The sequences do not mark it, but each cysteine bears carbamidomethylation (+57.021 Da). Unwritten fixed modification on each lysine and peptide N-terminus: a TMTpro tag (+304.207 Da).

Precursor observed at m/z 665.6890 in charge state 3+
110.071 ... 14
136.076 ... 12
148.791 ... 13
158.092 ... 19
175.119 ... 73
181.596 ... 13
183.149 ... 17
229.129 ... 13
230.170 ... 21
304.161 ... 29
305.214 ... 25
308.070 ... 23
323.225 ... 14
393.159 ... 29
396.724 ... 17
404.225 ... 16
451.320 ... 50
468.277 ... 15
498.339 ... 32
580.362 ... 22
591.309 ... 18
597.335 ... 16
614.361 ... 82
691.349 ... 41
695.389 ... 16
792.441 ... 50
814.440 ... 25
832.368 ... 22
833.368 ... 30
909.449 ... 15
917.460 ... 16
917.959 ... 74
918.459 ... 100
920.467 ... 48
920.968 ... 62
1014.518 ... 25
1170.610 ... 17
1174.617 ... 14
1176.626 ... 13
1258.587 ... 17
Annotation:
m/z 136.076: immonium Y
m/z 158.092: y1-NH3
m/z 175.119: y1
m/z 229.129: y2-NH3
m/z 305.214: cleaved tag
m/z 404.225: y4
m/z 468.277: b1
m/z 591.309: b7^2+
m/z 597.335: y6-NH3
m/z 614.361: y6
m/z 691.349: b9^2+
m/z 814.440: y8
m/z 1014.518: y10
m/z 1258.587: y12
Interpretation: YLRDEAEAEPLGTAR
Assignment confidence: very strong
PTMs: only the fixed ones
Share of listed intensity explained: 34%
Backbone bonds with an ion: 7 of 14
Source protein: Polyprenol dehydrogenase (Dhrsx, Q8VBZ0)
Residues: 293-307
Species: Mus musculus
Precursor neutral mass: 1994.045 Da
Stretches of unproven order: L2-R3, D4-E5, A6-E7, A8-E9, P10-L11, G12-A14

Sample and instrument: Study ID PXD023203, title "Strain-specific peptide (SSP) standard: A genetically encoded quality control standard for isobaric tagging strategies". The sample comes from Mus musculus. The sample: material: liver; mixed channels: liver from 8 mouse strains (129S1/SvImJ, A/J, C57BL/6J, CAST/EiJ, NOD/ShiLtJ, NZO/HlLtJ, PWK/PhJ, WSB/EiJ). enzyme=trypsin. Acquired on Orbitrap Eclipse with HCD.